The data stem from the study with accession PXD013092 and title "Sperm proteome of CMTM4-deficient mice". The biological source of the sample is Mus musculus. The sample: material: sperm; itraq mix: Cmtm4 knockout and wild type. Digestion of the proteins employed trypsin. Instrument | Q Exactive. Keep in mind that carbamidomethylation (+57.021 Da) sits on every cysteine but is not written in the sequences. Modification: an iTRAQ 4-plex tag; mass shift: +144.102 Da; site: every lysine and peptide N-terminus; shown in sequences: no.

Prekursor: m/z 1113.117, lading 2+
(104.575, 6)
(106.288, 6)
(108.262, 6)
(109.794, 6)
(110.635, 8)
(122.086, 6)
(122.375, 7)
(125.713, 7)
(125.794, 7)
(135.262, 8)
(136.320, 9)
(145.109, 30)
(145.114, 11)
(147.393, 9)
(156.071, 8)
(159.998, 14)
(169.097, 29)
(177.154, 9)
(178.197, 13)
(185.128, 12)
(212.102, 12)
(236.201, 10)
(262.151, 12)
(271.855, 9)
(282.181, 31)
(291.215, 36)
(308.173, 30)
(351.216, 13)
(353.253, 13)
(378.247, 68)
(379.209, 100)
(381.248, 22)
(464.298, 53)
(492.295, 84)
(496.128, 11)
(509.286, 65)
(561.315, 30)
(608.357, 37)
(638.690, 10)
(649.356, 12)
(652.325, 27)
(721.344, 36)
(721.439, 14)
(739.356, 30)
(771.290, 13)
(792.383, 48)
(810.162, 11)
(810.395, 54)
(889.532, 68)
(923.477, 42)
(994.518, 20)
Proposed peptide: YAICSALAASALPALVMSK, probability 0.99
Formula: C94[13C]6H169N23[15N]2O27S2
Theoretical neutral mass: 2224.2203 Da
Cleavages seen: 14 of 18
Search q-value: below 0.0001
Protein match: Large ribosomal subunit protein uL4 (Rpl4, Q9D8E6)
Position in protein: 122-140
Observed mass: 2224.219 Da
Stretches of unproven order: A9-L12, P13-A14
Annotation: cleaved tag = 145.109; int PA = 169.097; int AI = 185.128; int ALP = 282.181; y1 = 291.215; b1 = 308.173; a2 = 351.216; y2 = 378.247; b2 = 379.209; int PALV = 381.248; a3 = 464.298; b3 = 492.295; y3 = 509.286; y4 = 608.357; b4 = 652.325; b5-H2O = 721.344; y5 = 721.439; b5 = 739.356; b6-H2O = 792.383; b6 = 810.395; y7 = 889.532; b7 = 923.477; b8 = 994.518